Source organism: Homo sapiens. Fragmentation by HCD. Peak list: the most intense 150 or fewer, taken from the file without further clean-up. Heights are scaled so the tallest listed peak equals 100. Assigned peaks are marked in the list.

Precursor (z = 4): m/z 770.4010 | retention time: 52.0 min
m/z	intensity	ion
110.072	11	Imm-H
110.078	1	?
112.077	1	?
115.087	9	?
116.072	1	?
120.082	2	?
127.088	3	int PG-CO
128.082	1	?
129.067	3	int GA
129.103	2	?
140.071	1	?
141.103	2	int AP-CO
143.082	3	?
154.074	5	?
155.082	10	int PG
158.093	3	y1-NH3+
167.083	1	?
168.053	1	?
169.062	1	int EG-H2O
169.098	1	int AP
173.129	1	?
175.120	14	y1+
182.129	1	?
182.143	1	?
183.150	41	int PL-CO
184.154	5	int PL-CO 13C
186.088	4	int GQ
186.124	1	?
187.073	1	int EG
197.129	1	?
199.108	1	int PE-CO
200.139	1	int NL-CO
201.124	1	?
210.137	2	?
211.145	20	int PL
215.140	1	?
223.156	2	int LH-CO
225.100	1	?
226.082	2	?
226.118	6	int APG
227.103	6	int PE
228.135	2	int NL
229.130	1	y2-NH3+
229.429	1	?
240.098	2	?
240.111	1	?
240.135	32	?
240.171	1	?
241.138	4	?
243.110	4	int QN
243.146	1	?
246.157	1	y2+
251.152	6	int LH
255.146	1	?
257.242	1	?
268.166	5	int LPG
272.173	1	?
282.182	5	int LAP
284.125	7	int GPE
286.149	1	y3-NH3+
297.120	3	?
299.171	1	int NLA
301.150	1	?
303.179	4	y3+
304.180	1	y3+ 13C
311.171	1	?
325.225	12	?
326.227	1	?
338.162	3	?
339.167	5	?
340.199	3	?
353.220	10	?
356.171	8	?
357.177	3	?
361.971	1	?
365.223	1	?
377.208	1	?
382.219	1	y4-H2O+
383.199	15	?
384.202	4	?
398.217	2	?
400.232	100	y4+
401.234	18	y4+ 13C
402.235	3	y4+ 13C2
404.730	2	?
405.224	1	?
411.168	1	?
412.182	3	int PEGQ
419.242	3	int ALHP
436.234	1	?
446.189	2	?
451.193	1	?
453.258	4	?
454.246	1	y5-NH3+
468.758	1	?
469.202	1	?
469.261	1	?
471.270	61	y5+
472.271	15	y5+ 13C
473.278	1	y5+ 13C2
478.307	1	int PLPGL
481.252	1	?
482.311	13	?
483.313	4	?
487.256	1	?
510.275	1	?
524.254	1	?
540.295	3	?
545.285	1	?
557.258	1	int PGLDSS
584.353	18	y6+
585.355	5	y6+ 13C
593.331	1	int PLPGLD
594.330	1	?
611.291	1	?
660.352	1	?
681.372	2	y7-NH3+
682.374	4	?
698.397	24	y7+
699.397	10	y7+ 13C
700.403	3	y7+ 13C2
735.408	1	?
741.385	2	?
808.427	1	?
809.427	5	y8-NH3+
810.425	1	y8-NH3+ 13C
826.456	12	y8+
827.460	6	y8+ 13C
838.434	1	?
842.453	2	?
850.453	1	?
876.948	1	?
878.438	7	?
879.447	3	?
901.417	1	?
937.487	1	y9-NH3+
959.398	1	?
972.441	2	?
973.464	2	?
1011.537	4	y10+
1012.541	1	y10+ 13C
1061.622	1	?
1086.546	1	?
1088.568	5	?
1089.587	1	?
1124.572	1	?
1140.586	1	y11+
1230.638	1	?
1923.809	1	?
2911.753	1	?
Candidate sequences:
1) (carb)-APLPGLDSSALHPLLC(cam)VGPEGQQNLAPGAR (prob. 90%)
Molecular formula: C133H216N40O42S
Error: +1.1 ppm
Explained intensity: 66%
Bond coverage: 10 of 29
Protein match: Autoimmune regulator (AIRE, O43918)
Measured neutral mass: 3077.575 Da